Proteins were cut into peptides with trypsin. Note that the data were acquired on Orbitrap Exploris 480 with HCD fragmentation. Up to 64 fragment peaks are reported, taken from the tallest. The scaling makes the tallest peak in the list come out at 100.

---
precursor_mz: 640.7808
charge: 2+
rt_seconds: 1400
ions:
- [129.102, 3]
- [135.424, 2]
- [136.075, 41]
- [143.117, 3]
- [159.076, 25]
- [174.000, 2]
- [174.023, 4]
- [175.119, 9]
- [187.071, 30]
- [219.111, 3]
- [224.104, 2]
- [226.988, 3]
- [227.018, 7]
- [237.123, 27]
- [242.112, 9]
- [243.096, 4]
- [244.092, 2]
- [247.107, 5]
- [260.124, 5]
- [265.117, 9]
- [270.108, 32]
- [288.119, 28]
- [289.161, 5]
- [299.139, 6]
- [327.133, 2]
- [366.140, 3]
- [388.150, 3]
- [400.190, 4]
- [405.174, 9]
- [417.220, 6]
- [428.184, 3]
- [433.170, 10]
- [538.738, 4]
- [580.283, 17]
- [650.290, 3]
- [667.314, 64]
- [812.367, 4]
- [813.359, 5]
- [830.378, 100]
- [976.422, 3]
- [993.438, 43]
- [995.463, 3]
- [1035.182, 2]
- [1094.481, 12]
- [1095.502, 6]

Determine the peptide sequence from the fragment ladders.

The precursor is at m/z 640.7808, its charge is 2+, and its neutral mass is 1279.547 Da.

y series read C-terminus first; origin at water plus a proton (19.018):
y1 175.119: +156.101 = R
y2 289.161: +114.042 = N
y3 417.220: +128.059 = Q
y4 580.283: +163.063 = Y
y5 667.314: +87.031 = S
y6 830.378: +163.064 = Y
y7 993.438: +163.060 = Y
y8 1094.481: +101.043 = T
Delta mass, final y ion to intact peptide (MH+): 186.07 = a mass that would fit W, or A + D, or E + G

b-ion series, N-terminus onward, starting at 1.007 (a proton):
b? 187.071: +186.064 = a mass that would fit W, or A + D, or E + G
b? 288.119: +101.048 = T

Combined: <gap 186.064>TYYSYQNR. These steps give only the mass of each gap.

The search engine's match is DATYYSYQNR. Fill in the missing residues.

186.064 = DA (calculated 186.064)
Its calculated mass is 1279.547 Da, and the precursor gives 1279.547.

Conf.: 99%
Fragment ions: y6+ at 830.378, y5+ at 667.314, y7+ at 993.438, immonium Y at 136.075, b3-H2O+ at 270.108, b2+ at 187.071, b3+ at 288.119, int. TY-CO at 237.123, a2+ at 159.076, y4+ at 580.283, y8+ at 1094.481, b4-H2O+ at 433.170, int. TY at 265.117, y1+ at 175.119, int. YY-CO at 299.139, y3+ at 417.220, y2+ at 289.161, int. TY-H2O at 247.107, a3+ at 260.124, y6-H2O+ at 812.367, y3-NH3+ at 400.190, y8-H2O++ at 538.738, int. TYY at 428.184, y5-NH3+ at 650.290, y7-NH3+ at 976.422, int. YY at 327.133